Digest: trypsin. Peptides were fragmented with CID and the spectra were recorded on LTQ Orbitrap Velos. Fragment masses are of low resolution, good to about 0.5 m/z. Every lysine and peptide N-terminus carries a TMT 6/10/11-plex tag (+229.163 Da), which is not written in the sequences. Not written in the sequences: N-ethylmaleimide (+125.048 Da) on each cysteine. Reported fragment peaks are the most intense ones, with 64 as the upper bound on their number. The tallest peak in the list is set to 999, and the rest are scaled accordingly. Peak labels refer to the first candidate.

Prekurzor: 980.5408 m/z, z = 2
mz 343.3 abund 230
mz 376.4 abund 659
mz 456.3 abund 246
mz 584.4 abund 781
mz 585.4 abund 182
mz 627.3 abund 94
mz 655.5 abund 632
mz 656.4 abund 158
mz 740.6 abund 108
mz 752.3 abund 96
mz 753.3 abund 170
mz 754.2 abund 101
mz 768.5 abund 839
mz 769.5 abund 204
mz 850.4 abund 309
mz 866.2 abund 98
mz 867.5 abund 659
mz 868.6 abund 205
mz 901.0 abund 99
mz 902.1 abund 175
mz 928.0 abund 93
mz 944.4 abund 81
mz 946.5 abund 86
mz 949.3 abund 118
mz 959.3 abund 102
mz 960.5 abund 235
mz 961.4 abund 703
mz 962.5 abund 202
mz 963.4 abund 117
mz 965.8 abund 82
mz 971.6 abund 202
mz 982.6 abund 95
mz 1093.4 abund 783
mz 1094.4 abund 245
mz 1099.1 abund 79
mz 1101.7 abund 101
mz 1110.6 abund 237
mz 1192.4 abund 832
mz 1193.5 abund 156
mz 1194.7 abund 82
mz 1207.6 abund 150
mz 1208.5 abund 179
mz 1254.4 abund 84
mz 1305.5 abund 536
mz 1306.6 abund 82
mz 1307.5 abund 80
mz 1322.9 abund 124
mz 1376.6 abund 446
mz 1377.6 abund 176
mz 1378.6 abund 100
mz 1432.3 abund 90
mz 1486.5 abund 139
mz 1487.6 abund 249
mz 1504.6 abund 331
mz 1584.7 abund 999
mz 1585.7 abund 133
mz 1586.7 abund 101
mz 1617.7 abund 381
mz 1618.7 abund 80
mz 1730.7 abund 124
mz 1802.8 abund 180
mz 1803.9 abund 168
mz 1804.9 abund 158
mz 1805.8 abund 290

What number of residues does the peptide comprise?
A total of 12 residues.

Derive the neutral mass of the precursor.
1959.067 Da = 2 × (m/z − 1.00728).

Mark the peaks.
376.4 -> y1 +K, 850.4 -> y4 +CMD, 1093.4 -> y6 +DQ, 1192.4 -> y7 +V, 1305.5 -> y8 +I, 1376.6 -> y9 +A, 1504.6 -> y10 +Q, 1617.7 -> y11 +L, 343.3 -> b1 +L, 456.3 -> b2 +L, 584.4 -> b3 +Q, 655.5 -> b4 +A, 768.5 -> b5 +I, 867.5 -> b6 +V, 982.6 -> b7 +D, 1110.6 -> b8 +Q, 1584.7 -> b11 +CMD, 961.4 -> y5-NH3, 1487.6 -> y10-NH3, 627.3 -> a4, 740.6 -> a5, 971.6 -> prec-H2O^2+, 585.4 -> b3 iso1, 656.4 -> b4 iso1, 769.5 -> b5 iso1, 868.6 -> b6 iso1, 962.5 -> y5-NH3 iso1, 1094.4 -> y6 iso1, 1193.5 -> y7 iso1, 1306.6 -> y8 iso1, 1377.6 -> y9 iso1, 1585.7 -> b11 iso1, 1618.7 -> y11 iso1

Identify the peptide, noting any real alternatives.
LLQAIVDQCMDK
Estimated confidence: 0.99
Also possible: none close

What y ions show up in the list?
y1, y4, y6, y7, y8, y9, y10 and y11.

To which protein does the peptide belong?
Serine palmitoyltransferase 1 (Sptlc1, O35704), residues 411 to 422.

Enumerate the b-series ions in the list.
b1, b2, b3, b4, b5, b6, b7, b8 and b11.